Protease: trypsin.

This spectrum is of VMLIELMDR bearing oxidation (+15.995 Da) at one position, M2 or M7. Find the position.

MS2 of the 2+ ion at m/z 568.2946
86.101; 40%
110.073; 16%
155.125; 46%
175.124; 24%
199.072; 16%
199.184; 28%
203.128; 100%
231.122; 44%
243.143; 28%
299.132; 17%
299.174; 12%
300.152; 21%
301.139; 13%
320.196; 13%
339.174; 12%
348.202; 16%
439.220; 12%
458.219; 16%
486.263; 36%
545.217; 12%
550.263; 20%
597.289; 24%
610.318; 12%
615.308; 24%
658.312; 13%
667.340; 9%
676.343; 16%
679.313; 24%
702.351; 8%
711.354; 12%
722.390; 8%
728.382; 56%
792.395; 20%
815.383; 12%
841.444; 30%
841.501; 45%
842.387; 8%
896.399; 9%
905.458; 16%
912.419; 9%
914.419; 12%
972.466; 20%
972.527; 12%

With the modification on M7 there is a fit to b2 at 231.122, y4 at 550.263 and y5 at 679.313; with it on M2 there is not. Modified at M7: VMLIELM[Oxidation]DR.

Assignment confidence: confident
Annotation:
m/z 175.124: y1
m/z 550.263: y4
m/z 679.313: y5
m/z 792.395: y6
m/z 905.458: y7
m/z 231.122: b2
m/z 486.263: y4-CH4SO
m/z 615.308: y5-CH4SO
m/z 972.527: y8-CH4SO
m/z 203.128: a2